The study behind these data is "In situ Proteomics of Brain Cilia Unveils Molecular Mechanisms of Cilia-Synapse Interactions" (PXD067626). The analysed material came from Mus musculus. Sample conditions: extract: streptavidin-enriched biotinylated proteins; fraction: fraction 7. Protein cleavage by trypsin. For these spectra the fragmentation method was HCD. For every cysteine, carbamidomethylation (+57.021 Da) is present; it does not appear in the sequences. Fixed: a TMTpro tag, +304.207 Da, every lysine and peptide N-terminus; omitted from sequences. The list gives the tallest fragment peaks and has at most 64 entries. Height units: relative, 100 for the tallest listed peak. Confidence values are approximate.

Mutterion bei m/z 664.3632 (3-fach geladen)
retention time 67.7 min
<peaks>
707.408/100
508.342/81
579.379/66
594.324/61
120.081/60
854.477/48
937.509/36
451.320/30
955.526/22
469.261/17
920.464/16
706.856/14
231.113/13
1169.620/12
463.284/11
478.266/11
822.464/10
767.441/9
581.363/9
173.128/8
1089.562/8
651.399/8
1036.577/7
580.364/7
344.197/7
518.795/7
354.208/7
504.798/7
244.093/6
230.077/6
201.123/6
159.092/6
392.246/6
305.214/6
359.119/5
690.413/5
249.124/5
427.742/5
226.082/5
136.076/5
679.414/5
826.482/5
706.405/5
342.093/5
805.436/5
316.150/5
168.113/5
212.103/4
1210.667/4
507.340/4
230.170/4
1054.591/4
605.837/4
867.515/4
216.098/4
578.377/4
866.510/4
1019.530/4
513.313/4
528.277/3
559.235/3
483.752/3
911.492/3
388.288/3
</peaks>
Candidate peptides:
1) SAMLFTVDNEAGK	near certain
Mass error: -0.6 ppm | Intensity explained: 73% | Bond coverage: 11 of 12 | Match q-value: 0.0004 | Peptide ends: one end was not made by the enzyme | Residues the ladder does not order: N9-E10
Interpreted peaks:
<peaks>
707.408/100 [b4]
508.342/81 [y2]
579.379/66 [y3]
594.324/61 [b3]
120.081/60 [imm(F)]
854.477/48 [b5]
937.509/36 [unassigned]
451.320/30 [y1]
955.526/22 [b6]
469.261/17 [unassigned]
920.464/16 [y6-NH3]
706.856/14 [unassigned]
231.113/13 [internal FT-H2O]
1169.620/12 [b8]
463.284/11 [b2]
478.266/11 [unassigned]
822.464/10 [y5]
767.441/9 [unassigned]
581.363/9 [unassigned]
173.128/8 [internal TV-CO]
1089.562/8 [unassigned]
651.399/8 [unassigned]
1036.577/7 [unassigned]
580.364/7 [unassigned]
344.197/7 [unassigned]
518.795/7 [unassigned]
354.208/7 [unassigned]
504.798/7 [unassigned]
244.093/6 [internal NE]
230.077/6 [internal DN]
201.123/6 [internal TV]
159.092/6 [unassigned]
392.246/6 [b1]
305.214/6 [intact tag]
359.119/5 [internal DNE]
690.413/5 [y4-H2O]
249.124/5 [internal FT]
427.742/5 [unassigned]
226.082/5 [internal NE-H2O]
136.076/5 [unassigned]
679.414/5 [a4]
826.482/5 [a5]
706.405/5 [unassigned]
342.093/5 [unassigned]
805.436/5 [y5-NH3]
316.150/5 [internal TVD]
168.113/5 [unassigned]
212.103/4 [unassigned]
1210.667/4 [unassigned]
507.340/4 [unassigned]
230.170/4 [unassigned]
1054.591/4 [b7]
605.837/4 [unassigned]
867.515/4 [unassigned]
216.098/4 [internal NE-CO]
578.377/4 [unassigned]
866.510/4 [unassigned]
1019.530/4 [y7-NH3]
513.313/4 [unassigned]
528.277/3 [unassigned]
559.235/3 [unassigned]
483.752/3 [unassigned]
911.492/3 [unassigned]
388.288/3 [unassigned]
</peaks>